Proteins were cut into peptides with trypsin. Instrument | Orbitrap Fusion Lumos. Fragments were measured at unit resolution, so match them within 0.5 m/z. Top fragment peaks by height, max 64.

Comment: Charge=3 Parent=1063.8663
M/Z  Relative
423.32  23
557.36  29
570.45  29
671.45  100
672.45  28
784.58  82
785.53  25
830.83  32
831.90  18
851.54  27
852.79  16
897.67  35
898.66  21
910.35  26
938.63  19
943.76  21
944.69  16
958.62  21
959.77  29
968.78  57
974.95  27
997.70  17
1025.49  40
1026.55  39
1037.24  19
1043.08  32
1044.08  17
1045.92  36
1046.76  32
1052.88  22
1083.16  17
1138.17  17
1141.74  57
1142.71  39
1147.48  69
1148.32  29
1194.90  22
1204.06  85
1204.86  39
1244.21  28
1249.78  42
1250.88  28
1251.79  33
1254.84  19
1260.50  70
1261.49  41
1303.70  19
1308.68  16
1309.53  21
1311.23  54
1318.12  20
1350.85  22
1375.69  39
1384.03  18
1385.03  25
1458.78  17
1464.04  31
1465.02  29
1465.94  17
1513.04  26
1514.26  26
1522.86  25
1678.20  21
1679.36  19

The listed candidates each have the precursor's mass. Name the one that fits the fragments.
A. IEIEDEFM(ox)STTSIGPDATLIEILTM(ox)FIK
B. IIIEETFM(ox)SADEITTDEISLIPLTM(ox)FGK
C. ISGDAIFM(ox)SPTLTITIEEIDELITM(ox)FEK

Select C (ISGDAIFM(ox)SPTLTITIEEIDELITM(ox)FEK). Matching the b and y ions to the spectrum gives 2 for A, 1 for B and 17 for C.

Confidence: very high
Fragment assignments: 423.32 y3; 557.36 b6; 570.45 y4; 671.45 y5; 672.45 y5 isotope; 784.58 y6; 785.53 y6 isotope; 830.83 b16-H2O(2+); 851.54 b8; 897.67 y7; 898.66 y7 isotope; 938.63 b9; 959.77 b18-H2O(2+); 968.78 b18(2+); 1025.49 b19(2+); 1141.74 y9; 1142.71 y9 isotope; 1147.48 b21(2+); 1194.90 b22-H2O(2+); 1204.06 b22(2+); 1249.78 b12; 1250.88 b12 isotope; 1254.84 y10; 1260.50 b23(2+); 1350.85 b13; 1464.04 b14; 1465.02 b14 isotope; 1513.04 y12